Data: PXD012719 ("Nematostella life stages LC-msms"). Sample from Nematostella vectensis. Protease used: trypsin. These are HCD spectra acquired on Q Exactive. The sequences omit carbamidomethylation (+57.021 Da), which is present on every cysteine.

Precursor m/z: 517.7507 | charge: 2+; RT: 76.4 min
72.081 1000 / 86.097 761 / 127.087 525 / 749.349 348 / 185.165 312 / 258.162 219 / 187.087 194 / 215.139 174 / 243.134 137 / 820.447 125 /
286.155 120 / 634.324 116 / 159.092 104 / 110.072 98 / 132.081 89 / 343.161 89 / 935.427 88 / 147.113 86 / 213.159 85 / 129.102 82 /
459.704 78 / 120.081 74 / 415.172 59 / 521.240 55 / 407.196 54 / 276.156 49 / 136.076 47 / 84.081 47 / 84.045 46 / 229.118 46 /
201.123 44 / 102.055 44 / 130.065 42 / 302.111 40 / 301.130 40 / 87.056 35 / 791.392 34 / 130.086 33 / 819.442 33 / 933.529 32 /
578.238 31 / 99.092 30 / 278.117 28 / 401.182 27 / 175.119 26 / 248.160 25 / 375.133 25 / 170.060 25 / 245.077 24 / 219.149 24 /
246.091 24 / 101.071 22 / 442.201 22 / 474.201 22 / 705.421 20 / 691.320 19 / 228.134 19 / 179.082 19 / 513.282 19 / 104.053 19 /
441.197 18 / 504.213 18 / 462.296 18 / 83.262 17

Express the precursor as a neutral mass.
The calculation (m/z − 1.00728) × 2 returns 1033.487 Da.

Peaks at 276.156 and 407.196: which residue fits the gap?
gap=131.040; residue=methionine (M); residue mass=131.040

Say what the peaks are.
mz,ion
147.113,y1
276.156,y2
407.196,y3
521.240,y4
634.324,y5
749.349,y6
935.427,y7
286.155,b2
401.182,b3
129.102,y1-18
130.086,y1-17
504.213,y4-17
459.704,y7-17(2+)
258.162,a2
201.123,internal DL-28
228.134,internal LN
229.118,internal DL
246.091,internal NM
302.111,internal WD
343.161,internal DLN
375.133,internal NME
474.201,internal DLNM
72.081,imm(V)
84.045,imm(E-18)
84.081,imm(K-17)
86.097,imm(L/I)
87.056,imm(N)
102.055,imm(E)
104.053,imm(M)
159.092,imm(W)

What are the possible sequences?
1. VWDLNMEK (confident)

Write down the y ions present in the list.
y1, y2, y3, y4, y5, y6 and y7.

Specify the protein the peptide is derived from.
Serine/threonine-protein phosphatase 2A 55 kDa regulatory subunit B (NEMVEDRAFT_v1g192352, A7SQ97), residues 308 to 315.